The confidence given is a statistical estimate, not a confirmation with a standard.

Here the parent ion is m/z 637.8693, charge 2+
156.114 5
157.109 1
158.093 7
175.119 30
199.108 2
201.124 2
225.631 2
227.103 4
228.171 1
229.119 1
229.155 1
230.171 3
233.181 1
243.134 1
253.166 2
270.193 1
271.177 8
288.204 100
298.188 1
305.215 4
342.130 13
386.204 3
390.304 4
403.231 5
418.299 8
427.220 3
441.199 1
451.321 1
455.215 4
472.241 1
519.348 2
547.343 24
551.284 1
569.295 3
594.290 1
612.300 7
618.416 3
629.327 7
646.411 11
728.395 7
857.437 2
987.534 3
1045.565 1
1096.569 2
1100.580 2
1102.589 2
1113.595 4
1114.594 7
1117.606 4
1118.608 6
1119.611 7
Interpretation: [TMTpro]-LEVPEDLR [probable]; alternatively [TMTpro]-LEVPEDIR [outside chance]
Leucine and isoleucine cannot be told apart here.
Molecular formula: C50[13C]7H96N12[15N]2O18
Theoretical neutral mass: 1273.7203 Da
Cleavages seen: 6 of 7
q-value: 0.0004
Observed mass: 1273.724 Da
Annotation (best match): 175.119 is y1, 288.204 is y2, 403.231 is y3, 629.327 is y5, 728.395 is y6, 857.437 is y7, 418.299 is b1, 547.343 is b2, 646.411 is b3, 987.534 is b6, 157.109 is y1-H2O, 158.093 is y1-NH3, 270.193 is y2-H2O, 271.177 is y2-NH3, 386.204 is y3-NH3, 612.300 is y5-NH3, 390.304 is a1, 519.348 is a2, 618.416 is a3, 199.108 is int(PE-CO), 201.124 is int(EV-CO), 227.103 is int(PE), 229.119 is int(EV), 342.130 is int(PED), 441.199 is int(VPED), 455.215 is int(EVPE), 305.215 is tag ion

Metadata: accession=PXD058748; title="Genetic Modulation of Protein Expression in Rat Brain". The sample material stems from Rattus norvegicus. Sample details: material: whole brain. The peptides come from proteins digested with trypsin. Note that the data were acquired on Orbitrap Fusion with HCD fragmentation.